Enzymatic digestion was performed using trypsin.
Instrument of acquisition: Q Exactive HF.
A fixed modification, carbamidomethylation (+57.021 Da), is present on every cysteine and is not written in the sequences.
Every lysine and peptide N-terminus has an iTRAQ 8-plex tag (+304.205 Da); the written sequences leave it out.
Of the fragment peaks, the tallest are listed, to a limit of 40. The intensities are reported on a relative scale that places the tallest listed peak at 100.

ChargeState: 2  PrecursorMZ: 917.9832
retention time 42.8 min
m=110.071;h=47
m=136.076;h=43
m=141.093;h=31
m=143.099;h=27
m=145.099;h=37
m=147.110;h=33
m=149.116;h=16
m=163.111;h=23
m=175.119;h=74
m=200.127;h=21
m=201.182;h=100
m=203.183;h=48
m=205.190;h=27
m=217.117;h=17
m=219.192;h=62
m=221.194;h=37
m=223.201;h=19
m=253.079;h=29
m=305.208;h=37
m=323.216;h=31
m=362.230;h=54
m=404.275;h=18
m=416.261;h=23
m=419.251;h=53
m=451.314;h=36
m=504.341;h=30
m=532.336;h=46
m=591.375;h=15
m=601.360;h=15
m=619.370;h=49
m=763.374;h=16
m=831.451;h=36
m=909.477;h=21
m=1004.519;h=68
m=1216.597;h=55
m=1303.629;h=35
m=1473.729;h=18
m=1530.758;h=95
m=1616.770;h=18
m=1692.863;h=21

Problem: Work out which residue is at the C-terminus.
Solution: Arginine [R].

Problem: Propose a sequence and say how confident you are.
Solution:
- GGLSPDLQSMEQIR: secure, 99%

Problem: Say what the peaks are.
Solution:
y1+: 175.12
b1+: 362.23
y3+: 416.26
b2+: 419.25
a3+: 504.34
b3+: 532.34
a4+: 591.38
b4-H2O+: 601.36
b4+: 619.37
y6+: 763.37
b6+: 831.45
parent-NH3++: 909.48
y8+: 1004.52
y10+: 1216.60
y11+: 1303.63
y13+: 1473.73

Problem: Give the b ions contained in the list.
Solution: b1, b2, b3, b4 and b6.

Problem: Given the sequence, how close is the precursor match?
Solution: -2.3 ppm, based on a calculated m/z of 917.9854.